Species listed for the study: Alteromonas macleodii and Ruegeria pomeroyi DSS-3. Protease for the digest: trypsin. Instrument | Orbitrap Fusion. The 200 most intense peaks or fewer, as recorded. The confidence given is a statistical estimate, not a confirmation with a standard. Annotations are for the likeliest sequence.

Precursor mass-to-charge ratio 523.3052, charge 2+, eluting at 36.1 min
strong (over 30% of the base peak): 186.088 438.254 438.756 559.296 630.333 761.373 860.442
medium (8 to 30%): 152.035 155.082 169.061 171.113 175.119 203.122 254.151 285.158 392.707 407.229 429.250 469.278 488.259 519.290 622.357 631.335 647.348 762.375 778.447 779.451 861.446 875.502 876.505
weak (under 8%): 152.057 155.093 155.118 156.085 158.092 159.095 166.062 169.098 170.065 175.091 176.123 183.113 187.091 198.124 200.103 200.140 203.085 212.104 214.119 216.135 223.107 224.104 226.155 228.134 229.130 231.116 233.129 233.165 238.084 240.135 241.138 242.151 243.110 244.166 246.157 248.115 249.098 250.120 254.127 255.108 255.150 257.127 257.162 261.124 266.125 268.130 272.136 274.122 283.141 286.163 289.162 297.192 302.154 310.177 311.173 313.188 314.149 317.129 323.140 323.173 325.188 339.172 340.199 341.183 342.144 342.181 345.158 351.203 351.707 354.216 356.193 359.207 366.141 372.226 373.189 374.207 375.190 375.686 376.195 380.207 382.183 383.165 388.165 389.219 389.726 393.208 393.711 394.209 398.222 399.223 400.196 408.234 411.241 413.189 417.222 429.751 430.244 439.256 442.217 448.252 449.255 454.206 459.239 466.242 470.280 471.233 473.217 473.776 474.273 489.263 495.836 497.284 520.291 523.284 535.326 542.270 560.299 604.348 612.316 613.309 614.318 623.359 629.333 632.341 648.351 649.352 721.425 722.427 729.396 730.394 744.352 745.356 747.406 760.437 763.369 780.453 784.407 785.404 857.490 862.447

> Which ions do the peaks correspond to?
171.113 -> b2, 254.151 -> int PGV, 297.192 -> a4, 310.177 -> y2, 313.188 -> int SKP, 325.188 -> b4, 341.183 -> int PGVS, 372.226 -> int GVSK, 389.219 -> y3-H2O, 389.726 -> y7 2+, 407.229 -> y3, 408.234 -> y3 iso1, 429.250 -> y8-H2O 2+, 429.751 -> y8-H2O 2+ iso1, 438.254 -> y8 2+, 438.756 -> y8 2+ iso1, 439.256 -> y8 2+ iso2, 469.278 -> int PGVSK, 470.280 -> int PGVSK iso1, 473.776 -> y9 2+, 474.273 -> y9 2+ iso1, 535.326 -> y4, 604.348 -> y5-H2O, 622.357 -> y5, 623.359 -> y5 iso1, 721.425 -> y6, 722.427 -> y6 iso1, 760.437 -> y7-H2O, 778.447 -> y7, 779.451 -> y7 iso1, 780.453 -> y7 iso2, 857.490 -> y8-H2O, 875.502 -> y8, 876.505 -> y8 iso1

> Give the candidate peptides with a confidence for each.
  VAPGVSKPYK: firm, 99%
Apparently also in the isolation window: GQVMAAAQNR, 2+, precursor 523.26. Ions: 175.119 -> y1, 186.088 -> b2, 285.158 -> b3, 289.162 -> y2, 417.222 -> y3, 488.259 -> y4, 559.296 -> y5, 630.333 -> y6, 761.373 -> y7, 860.442 -> y8